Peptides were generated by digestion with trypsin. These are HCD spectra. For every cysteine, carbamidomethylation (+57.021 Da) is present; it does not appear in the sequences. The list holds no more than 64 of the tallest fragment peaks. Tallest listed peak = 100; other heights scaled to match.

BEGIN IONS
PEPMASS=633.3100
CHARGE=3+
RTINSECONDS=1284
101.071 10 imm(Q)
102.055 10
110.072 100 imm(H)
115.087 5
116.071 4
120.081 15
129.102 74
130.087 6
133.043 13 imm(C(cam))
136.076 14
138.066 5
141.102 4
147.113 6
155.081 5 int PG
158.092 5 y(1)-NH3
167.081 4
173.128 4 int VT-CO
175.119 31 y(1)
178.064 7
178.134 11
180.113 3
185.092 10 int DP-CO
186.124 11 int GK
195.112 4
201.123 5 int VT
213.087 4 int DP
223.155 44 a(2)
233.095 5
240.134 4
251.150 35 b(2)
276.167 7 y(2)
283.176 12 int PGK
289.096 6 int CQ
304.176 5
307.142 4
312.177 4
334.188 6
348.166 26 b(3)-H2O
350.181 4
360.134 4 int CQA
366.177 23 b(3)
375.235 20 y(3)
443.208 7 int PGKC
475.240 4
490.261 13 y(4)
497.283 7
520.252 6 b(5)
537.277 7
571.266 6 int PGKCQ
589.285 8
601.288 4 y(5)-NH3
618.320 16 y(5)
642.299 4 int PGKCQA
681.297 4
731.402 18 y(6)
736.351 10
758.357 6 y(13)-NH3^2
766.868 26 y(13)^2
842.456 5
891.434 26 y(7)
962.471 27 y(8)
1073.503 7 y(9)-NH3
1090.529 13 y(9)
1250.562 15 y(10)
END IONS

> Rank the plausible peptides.
HLDPGKCQACLQDVTR
Assignment confidence: good, 90%

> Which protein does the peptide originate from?
Tumor necrosis factor alpha-induced protein 3 (TNFAIP3, P21580), residues 515 to 530.

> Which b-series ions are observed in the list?
b2, b3 and b5.